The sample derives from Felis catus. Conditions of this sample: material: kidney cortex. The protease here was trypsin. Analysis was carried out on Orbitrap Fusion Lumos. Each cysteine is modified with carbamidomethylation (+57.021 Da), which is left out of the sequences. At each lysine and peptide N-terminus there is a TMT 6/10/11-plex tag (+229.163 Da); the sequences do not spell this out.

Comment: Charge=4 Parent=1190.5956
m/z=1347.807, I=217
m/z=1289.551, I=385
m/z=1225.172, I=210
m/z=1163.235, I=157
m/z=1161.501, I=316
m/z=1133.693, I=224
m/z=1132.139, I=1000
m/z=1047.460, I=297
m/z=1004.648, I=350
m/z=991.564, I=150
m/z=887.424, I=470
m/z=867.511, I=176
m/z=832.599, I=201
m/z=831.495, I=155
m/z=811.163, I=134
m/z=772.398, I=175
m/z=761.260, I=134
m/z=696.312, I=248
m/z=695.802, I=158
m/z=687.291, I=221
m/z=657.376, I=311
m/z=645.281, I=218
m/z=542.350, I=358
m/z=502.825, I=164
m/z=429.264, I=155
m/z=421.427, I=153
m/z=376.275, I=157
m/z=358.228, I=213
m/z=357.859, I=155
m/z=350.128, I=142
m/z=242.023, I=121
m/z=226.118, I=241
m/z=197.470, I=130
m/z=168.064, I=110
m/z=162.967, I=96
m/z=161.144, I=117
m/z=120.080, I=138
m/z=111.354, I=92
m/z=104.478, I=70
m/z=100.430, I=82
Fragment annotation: y1 at 376.275 | y3 at 832.599 | y5 at 1004.648 | y5^2 at 502.825 | y6 at 1133.693 | y8 at 1347.807 | y11^2 at 831.495 | y17^2 at 1132.139 | y18^2 at 1225.172 | b1 at 358.228 | b2 at 429.264 | b3 at 542.350 | b4 at 657.376 | b5 at 772.398 | b6 at 887.424 | b7 at 1047.460 | b8 at 1161.501 | b9 at 1289.551 | internal PQ at 226.118 | imm F at 120.080
First choice: QAIDDDCNQTGQMTAGFLDWPQGTFASQVTLEGDKVK (90%)
Modifications: only the fixed ones; Formula: C198[13C]12H327N50[15N]3O68S2; Precursor error: +0.4 ppm; Intensity explained: 67%; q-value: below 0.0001